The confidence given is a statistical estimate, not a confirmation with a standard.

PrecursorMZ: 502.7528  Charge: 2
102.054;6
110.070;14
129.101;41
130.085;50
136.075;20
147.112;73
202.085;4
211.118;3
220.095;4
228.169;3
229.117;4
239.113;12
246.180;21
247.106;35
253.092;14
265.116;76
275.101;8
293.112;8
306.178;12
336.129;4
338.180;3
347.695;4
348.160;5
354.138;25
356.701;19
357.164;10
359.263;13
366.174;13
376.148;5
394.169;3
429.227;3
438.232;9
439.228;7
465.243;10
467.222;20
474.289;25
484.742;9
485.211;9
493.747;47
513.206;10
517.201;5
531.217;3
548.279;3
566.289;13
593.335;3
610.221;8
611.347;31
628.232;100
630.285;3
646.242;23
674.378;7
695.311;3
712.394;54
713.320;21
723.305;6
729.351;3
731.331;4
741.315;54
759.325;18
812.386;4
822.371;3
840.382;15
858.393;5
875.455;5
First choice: EYTHDIVK (0.99)
Modified residues: none
Formula: C45H69N11O15
Share of listed intensity explained: 85%
Protein match: Peptidase family M1, membrane alanine aminopeptidase (Fjoh_1191, A5FKP8)
Neutral mass: 1003.491 Da
Order not fixed by the main ion series: none
Annotated peaks:
102.054;6 a1
110.070;14 H immonium
129.101;41 y1-H2O
130.085;50 y1-NH3
136.075;20 Y immonium
147.112;73 y1
202.085;4 unknown
211.118;3 int. TH-CO
220.095;4 unknown
228.169;3 y2-H2O
229.117;4 int. DI
239.113;12 int. TH
246.180;21 y2
247.106;35 unknown
253.092;14 int. HD
265.116;76 a2
275.101;8 b2-H2O
293.112;8 b2
306.178;12 y5++
336.129;4 int. THD-H2O
338.180;3 unknown
347.695;4 y6-H2O++
348.160;5 unknown
354.138;25 int. THD
356.701;19 y6++
357.164;10 unknown
359.263;13 y3
366.174;13 int. HDI
376.148;5 b3-H2O
394.169;3 unknown
429.227;3 y7-H2O++
438.232;9 y7++
439.228;7 unknown
465.243;10 int. HDIV
467.222;20 int. THDI
474.289;25 y4
484.742;9 unknown
485.211;9 unknown
493.747;47 p-H2O++
513.206;10 b4-H2O
517.201;5 int. YTHD
531.217;3 b4
548.279;3 unknown
566.289;13 unknown
593.335;3 y5-H2O
610.221;8 unknown
611.347;31 y5
628.232;100 b5-H2O
630.285;3 unknown
646.242;23 b5
674.378;7 unknown
695.311;3 unknown
712.394;54 y6
713.320;21 unknown
723.305;6 unknown
729.351;3 unknown
731.331;4 a6
741.315;54 b6-H2O
759.325;18 b6
812.386;4 unknown
822.371;3 unknown
840.382;15 b7-H2O
858.393;5 b7
875.455;5 y7

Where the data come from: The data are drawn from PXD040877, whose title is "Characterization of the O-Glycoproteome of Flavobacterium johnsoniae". This one is from Flavobacterium johnsoniae UW101. Recorded for this sample: strain: UW101; material: soluble fraction; extract: SDS-PAGE gel bands, trypsin digest. Proteolysis was carried out with trypsin. The measurements were made on Orbitrap Fusion Lumos.